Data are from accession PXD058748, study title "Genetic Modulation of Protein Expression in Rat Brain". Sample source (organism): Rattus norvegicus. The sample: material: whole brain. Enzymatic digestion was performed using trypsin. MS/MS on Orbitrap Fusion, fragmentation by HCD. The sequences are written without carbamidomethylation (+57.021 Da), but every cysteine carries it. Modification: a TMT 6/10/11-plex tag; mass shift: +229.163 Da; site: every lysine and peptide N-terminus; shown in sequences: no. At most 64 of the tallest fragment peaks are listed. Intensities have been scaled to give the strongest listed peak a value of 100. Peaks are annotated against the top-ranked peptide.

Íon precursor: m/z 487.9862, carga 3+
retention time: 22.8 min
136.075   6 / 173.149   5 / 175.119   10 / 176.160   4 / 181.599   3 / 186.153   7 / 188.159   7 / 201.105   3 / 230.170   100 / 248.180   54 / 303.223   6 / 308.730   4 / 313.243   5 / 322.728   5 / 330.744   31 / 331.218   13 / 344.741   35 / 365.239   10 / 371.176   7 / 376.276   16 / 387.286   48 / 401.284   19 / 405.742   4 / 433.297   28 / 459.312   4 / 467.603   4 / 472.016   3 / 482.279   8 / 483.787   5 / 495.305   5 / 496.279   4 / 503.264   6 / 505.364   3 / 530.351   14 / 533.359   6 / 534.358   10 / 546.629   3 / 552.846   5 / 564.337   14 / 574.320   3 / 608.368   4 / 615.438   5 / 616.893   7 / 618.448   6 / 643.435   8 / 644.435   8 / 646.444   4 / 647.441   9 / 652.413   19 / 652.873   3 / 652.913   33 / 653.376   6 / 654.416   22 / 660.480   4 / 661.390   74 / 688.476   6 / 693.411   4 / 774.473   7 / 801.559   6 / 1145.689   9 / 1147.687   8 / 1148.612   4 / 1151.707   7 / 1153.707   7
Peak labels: 376.276 y1 +K, 433.297 y2 +G, 564.337 y3 +M, 661.390 y4 +P, 774.473 y5 +I, 331.218 b1 +T, 688.476 b2 +K, 344.741 b2^2, 801.559 b3 +I, 401.284 b3^2, 303.223 a1, 660.480 a2, 230.170 tag ion
Suggested sequence: TKIPMGK [99%]
PTMs: only the fixed ones
Molecular formula: C58[13C]12H123N12[15N]3O15S
Mass error: +0.7 ppm
Matched intensity: 41%
Cleavages seen: 6 of 6
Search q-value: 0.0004